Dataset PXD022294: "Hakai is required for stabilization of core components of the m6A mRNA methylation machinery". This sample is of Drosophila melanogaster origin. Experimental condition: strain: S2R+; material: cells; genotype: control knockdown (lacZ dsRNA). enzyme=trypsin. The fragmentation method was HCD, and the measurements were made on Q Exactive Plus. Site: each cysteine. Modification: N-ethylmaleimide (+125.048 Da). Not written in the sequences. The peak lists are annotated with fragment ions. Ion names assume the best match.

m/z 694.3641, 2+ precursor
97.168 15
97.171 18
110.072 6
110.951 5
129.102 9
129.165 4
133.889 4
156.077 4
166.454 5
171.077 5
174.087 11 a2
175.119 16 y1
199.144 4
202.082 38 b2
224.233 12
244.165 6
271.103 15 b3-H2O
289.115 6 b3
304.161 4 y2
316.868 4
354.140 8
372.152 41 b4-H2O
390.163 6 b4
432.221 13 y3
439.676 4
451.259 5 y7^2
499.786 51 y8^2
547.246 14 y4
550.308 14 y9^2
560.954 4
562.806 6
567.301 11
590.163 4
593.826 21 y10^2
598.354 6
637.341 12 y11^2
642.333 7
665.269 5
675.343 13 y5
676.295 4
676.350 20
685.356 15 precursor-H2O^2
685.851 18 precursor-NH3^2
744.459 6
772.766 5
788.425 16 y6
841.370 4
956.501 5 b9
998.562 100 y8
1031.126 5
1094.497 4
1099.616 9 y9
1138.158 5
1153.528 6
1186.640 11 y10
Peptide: NSSTPILKDQER
Estimated probability: 99%
Alternative assignments: nothing close
Molecular formula: C57H98N18O22
Calculated monoisotopic mass: 1386.7103 Da
Error: +2.4 ppm
Share of listed intensity explained: 68%
Protein: Protein slender lobes (sle, Q8INM3)
Position in protein: 546-557
Neutral mass: 1386.714 Da